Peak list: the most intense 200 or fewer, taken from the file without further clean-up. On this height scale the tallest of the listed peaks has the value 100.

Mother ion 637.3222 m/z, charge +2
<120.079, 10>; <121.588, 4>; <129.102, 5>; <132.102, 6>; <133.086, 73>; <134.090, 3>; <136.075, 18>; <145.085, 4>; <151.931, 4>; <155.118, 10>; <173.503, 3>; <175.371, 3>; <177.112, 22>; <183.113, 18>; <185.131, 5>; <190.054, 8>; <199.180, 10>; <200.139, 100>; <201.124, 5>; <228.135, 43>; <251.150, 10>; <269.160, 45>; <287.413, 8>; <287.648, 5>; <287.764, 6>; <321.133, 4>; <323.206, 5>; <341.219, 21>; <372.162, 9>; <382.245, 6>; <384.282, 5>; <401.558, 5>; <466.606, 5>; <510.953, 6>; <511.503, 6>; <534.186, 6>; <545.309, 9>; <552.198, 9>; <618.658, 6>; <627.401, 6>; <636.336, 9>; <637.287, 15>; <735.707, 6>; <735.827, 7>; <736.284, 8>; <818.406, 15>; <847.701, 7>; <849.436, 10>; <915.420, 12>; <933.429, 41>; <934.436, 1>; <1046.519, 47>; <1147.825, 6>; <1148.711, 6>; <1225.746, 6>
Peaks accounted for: 132.10 [y1], 269.16 [y2], 382.25 [y3], 545.31 [y4], 818.41 [y7], 933.43 [y8], 1046.52 [y9], 228.14 [b2], 341.22 [b3], 251.15 [y2-H2O], 915.42 [y8-H2O], 323.21 [b3-H2O], 200.14 [a2], 136.08 [imm(Y)], 934.44 [y8 M+1]
Top hit: NLIDSADYIHL
Confidence: very strong, 99%
Close rivals: -
Intensity explained: 52%
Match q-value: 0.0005
Protein match: Glycogenin-2 (GYG2, O15488)
Residues: 95-105
Observed mass: 1272.630 Da
Residues the ladder does not order: N1-L2, S5-D7

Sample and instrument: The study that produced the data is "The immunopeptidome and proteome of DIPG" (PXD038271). This sample is of Homo sapiens origin. Cell pellets lysed in IGEPAL buffer; serial immunoaffinity capture (BB7.2 then W6/32); acid elution, 5 kDa filter, C18 desalting, iRT spike; nanoLC-MS/MS on Q Exactive Plus, DDA, HCD. Recorded for this sample: strain: SU-DIPG35; material: cultured cells; health: diffuse intrinsic pontine glioma; medium: tumor stem medium; extract: HLA-A2 peptide pull-down (BB7.2); method: Q Exactive Plus, nanoLC-MS/MS DDA. Note that the peptides were measured with no protease digestion.